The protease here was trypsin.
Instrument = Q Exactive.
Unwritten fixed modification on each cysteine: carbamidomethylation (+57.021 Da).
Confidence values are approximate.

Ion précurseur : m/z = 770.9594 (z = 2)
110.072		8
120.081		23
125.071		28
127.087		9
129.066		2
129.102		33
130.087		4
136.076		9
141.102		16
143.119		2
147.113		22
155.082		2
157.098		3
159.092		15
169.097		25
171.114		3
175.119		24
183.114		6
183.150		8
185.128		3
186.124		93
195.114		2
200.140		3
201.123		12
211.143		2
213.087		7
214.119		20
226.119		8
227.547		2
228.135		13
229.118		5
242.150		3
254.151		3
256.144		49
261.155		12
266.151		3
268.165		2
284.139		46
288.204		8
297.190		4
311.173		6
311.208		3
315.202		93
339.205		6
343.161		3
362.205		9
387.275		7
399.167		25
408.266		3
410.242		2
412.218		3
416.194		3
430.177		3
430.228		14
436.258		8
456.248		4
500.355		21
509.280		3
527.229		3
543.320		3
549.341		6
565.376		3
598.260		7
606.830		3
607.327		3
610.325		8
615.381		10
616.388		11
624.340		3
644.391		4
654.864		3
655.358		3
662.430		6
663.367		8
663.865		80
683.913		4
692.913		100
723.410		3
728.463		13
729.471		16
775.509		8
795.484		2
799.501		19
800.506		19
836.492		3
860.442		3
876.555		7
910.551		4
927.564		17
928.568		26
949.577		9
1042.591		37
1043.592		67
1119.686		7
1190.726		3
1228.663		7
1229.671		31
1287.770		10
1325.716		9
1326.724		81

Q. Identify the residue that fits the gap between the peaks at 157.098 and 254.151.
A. The gap amounts to 97.053; the matching residue is proline (P) at residue mass 97.053.

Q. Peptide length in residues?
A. Residue count: 15.

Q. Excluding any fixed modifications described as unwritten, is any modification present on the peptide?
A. No modifications to list.

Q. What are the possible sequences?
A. GVPPAGILLLTFTNK
Estimated confidence: firm, 99%

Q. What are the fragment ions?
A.
| m/z | ion |
|---|---|
| 147.113 | y1+ |
| 261.155 | y2+ |
| 362.205 | y3+ |
| 509.280 | y4+ |
| 610.325 | y5+ |
| 723.410 | y6+ |
| 836.492 | y7+ |
| 949.577 | y8+ |
| 1119.686 | y10+ |
| 1190.726 | y11+ |
| 1287.770 | y12+ |
| 644.391 | y12++ |
| 692.913 | y13++ |
| 157.098 | b2+ |
| 254.151 | b3+ |
| 130.087 | y1-NH3+ |
| 410.242 | y7-NH3++ |
| 683.913 | y13-H2O++ |
| 800.506 | b9-H2O+ |
| 129.102 | a2+ |
| 120.081 | immonium F |
Probable second peptide in the scan: NVPWDQALDLVLR, charge 2, m/z 769.92; its peaks: y1+ 175.119, b2+ 214.119, y2+ 288.204, b3+ 311.173, y3+ 387.275, y4+ 500.355, y5+ 615.381, y8+ 927.564, y9+ 1042.591